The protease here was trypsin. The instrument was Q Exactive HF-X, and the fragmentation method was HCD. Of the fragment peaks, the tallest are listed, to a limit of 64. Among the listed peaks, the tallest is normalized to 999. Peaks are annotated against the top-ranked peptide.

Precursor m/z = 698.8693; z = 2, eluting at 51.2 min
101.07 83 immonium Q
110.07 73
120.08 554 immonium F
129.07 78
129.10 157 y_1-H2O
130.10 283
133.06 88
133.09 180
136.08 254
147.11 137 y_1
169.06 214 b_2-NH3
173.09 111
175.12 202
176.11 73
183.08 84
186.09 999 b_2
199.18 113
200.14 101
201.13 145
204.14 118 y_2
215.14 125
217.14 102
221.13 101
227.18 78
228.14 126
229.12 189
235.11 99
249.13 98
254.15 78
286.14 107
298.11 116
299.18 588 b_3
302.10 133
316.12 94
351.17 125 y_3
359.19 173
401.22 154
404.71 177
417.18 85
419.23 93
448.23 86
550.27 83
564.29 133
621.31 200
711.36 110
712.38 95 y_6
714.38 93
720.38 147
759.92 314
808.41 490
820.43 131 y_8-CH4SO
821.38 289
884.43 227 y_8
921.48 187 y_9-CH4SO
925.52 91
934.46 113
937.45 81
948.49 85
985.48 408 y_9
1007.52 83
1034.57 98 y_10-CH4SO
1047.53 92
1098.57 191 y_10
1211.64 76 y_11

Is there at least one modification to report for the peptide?
Affirmative: oxidation on M11.

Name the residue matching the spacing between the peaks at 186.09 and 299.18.
Peak-to-peak difference 113.09; matches leucine or isoleucine (L/I), residue mass 113.08.

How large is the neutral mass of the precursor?
Computed: 1395.724 Da. Method: (m/z − 1.00728) × 2.

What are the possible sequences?
GQLLTGDFTLM(+15.99)GK [near certain]
Apparently also in the isolation window: ADDFDLVAMSQGK (2+), giving 302.10 is b_3, 419.23 is y_4, 550.27 is y_5, 621.31 is y_6, 720.38 is y_7, 948.49 is y_9